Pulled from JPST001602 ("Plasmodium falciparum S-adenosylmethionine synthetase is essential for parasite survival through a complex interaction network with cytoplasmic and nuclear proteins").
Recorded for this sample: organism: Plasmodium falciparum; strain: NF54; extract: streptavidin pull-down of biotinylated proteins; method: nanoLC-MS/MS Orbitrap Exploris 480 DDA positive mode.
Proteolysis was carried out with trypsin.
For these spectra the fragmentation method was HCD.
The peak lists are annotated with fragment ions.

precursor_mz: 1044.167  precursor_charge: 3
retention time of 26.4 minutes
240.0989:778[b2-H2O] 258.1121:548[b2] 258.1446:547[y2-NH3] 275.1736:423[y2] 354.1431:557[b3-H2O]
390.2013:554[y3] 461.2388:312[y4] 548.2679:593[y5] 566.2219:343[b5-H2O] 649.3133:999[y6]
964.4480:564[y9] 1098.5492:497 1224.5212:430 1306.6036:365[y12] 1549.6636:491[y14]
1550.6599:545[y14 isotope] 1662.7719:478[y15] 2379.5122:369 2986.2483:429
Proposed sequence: EQNPDLSQKDSLILNENNNDSLTSADQK - strong
PTMs: none
Molecular formula: C127H208N38O54
Explained intensity: 82%
Backbone bonds with an ion: 10 of 27
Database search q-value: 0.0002
Precursor neutral mass: 3129.479 Da